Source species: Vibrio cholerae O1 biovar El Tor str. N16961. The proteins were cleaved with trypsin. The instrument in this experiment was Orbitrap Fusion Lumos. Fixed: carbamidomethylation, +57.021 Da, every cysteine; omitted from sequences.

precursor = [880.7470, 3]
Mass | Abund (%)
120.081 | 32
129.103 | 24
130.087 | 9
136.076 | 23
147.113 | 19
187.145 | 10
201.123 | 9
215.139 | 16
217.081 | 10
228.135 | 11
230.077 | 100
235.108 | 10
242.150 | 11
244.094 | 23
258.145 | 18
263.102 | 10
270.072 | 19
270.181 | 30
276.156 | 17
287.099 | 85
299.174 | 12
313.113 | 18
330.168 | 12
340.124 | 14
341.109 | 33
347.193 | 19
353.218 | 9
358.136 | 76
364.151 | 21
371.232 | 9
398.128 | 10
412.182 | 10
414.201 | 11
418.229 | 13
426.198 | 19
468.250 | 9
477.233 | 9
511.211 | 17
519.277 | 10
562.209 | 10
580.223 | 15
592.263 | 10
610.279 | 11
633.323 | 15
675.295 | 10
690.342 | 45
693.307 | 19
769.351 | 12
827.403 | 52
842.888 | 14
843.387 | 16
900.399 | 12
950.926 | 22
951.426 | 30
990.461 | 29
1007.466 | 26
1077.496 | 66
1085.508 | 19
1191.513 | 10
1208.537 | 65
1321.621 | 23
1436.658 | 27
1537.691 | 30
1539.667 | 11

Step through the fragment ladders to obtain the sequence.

Precursor neutral mass is 2639.219 Da (m/z 880.7470, charge state 3+).

y series, C-terminal residue first, counted from water plus a proton (19.018):
y1 147.113: +128.095 = K
y2 276.156: +129.043 = E
y3 347.193: +71.037 = A
y4 418.229: +71.036 = A
y5 519.277: +101.048 = T
y6 633.323: +114.046 = N
y7 690.342: +57.019 = G
y8 827.403: +137.061 = H
y9 990.461: +163.058 = Y
y10 1077.496: +87.035 = S
y11 1208.537: +131.041 = M
y12 1321.621: +113.084 = L/I
y13 1436.658: +115.037 = D
y14 1537.691: +101.033 = T
Intact peptide (MH+) less the final y ion: 1102.54 = a gap, left open

The b series goes from the N-terminus, and its starting value is a proton (1.007):
b2 230.077: +229.070 = a gap that fits D + N (order open)
b3 287.099: +57.022 = G
b4 358.136: +71.037 = A

Joining the ladders at b 358.136 and y 1537.691: 745.41 = a gap, left open

Putting the steps together: [229.070]GA[745.41]TDLMSYHGNTAAEK. This is not a full sequence. I and L are not distinguished.

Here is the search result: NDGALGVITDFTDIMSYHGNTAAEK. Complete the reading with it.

- ND: calculated 229.070, observed 229.070
- LGVITDF: calculated 745.401, observed 745.41
Its calculated mass is 2639.217 Da, and the precursor gives 2639.219.

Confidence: 0.99
Assignments: immonium F 120.081, y(1)-H2O 129.103, y(1)-NH3 130.087, immonium Y 136.076, y(1) 147.113, int IT-CO 187.145, int IT 215.139, int TD 217.081, b(2) 230.077, int DF-CO 235.108, int GAL 242.150, int DGA 244.094, y(2)-H2O 258.145, int DF 263.102, b(3)-NH3 270.072, int LGV 270.181, y(2) 276.156, b(3) 287.099, int GALG 299.174, y(3)-NH3 330.168, b(4)-H2O 340.124, b(4)-NH3 341.109, y(3) 347.193, b(4) 358.136, int TDF 364.151, int GVIT 371.232, y(8)^2+ 414.201, y(4) 418.229, int ITDF 477.233, b(6)-NH3 511.211, y(5) 519.277, b(7)-NH3 610.279, y(6) 633.323, y(7) 690.342, y(14)^2+ 769.351, y(8) 827.403, y(15)^2+ 842.888, y(15)^2+ isotope 843.387, y(16)^2+ 900.399, y(17)^2+ 950.926, y(17)^2+ isotope 951.426, y(9) 990.461, y(18)^2+ 1007.466, y(10) 1077.496, y(20)^2+ 1085.508, y(11)-NH3 1191.513, y(11) 1208.537, y(12) 1321.621, y(13) 1436.658, y(14) 1537.691